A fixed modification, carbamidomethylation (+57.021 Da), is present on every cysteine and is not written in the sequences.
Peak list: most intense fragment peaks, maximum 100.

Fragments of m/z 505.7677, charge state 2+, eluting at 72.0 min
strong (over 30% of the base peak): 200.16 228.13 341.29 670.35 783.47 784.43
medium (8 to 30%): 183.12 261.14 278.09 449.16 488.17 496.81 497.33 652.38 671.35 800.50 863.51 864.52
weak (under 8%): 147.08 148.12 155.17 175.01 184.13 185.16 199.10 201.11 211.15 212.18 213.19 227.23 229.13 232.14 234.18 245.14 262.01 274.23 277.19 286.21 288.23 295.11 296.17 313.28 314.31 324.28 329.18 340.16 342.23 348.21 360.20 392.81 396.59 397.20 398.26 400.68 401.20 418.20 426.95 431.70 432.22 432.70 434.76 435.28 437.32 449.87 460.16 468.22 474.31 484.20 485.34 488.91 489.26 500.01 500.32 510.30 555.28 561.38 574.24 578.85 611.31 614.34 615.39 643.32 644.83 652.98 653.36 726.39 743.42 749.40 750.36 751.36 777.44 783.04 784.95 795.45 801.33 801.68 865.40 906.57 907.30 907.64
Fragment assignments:
234.18	y2
397.20	y3
510.30	y4
670.35	y5
783.47	y6
449.16	y7++
228.13	b2
341.29	b3
614.34	b5
777.44	b6
652.38	y5-H2O
211.15	b2-NH3
484.20	b4-NH3
200.16	a2
313.28	a3
749.40	a6
496.81	p-H2O++
398.26	y3 13C
671.35	y5 13C
784.43	y6 13C
Best hit: NLLCIYSK
Estimated probability: 99%
Share of listed intensity explained: 57%; Backbone bonds with an ion: 6 of 7; Protein match: Phospholipid/glycerol acyltransferase domain-containing protein (AB1Y20_022172, A0AB34JFK2); Location: 225-232; Species: Prymnesium parvum; Order taken from the database: S7-K8

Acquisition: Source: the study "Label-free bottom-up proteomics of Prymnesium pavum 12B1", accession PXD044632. This one is from Prymnesium parvum. Protease used: trypsin. Spectra were recorded on Orbitrap Fusion using CID fragmentation. MS2 resolution: low (0.5 m/z tolerance).